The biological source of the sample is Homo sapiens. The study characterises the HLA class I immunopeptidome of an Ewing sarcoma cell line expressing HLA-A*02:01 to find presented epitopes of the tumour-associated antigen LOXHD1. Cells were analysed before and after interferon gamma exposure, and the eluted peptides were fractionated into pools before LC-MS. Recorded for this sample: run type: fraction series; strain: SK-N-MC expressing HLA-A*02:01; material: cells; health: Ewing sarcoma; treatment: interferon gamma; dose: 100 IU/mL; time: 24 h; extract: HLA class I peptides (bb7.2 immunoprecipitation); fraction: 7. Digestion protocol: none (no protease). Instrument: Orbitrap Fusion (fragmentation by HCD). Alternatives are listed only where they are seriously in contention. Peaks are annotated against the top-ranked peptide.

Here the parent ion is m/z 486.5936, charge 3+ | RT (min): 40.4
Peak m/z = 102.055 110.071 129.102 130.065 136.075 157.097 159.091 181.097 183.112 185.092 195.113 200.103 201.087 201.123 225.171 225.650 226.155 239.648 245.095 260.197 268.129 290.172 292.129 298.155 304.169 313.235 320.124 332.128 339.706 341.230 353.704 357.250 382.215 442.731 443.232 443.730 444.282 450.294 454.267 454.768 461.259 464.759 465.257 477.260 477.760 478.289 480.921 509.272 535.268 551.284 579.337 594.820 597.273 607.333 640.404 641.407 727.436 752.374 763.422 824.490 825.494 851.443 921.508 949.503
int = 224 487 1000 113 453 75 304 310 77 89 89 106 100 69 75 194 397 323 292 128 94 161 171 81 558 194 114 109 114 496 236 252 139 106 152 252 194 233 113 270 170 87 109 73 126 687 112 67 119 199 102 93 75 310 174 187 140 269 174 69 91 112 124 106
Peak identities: y4 (509.27); y6 +GW (752.37); y7 +V (851.44); b3 +RLA (341.23); b4 +H (478.29); b4++ (239.65); b5 +E (607.33); b5++ (304.17); b6++ +V (353.70); b7 +G (763.42); b7++ (382.22); b8 +W (949.50); y2-H2O (200.10); y2-NH3 (201.09); b4-NH3 (461.26); a3 (313.24); a4 (450.29); a5 (579.34); a8 (921.51); parent-NH3+++ (480.92); VG-CO internal (129.10); VG internal (157.10); YQ internal (292.13); GWKY internal (535.27); E immonium (102.06); H immonium (110.07); Y immonium (136.08); W immonium (159.09)
Best hit: RLAHEVGWKYQA
Posterior probability: 0.99
Modified residues: none | Formula: C67H100N20O17 | Monoisotopic mass: 1456.7575 Da | Matched intensity: 59% | Bonds covered: 6 of 11 | From protein: Large ribosomal subunit protein uL13 (RPL13A, P40429) | Residues: 140-151 | Organism: Homo sapiens
Another precursor seems to contribute: M[Oxidation]PSPVSPKL/2 at m/z 486.27, with b2 (245.10); y2 (260.20); b3 (332.13); y3 (357.25); y4 (444.28); y6 (640.40); y7 (727.44); y8 (824.49)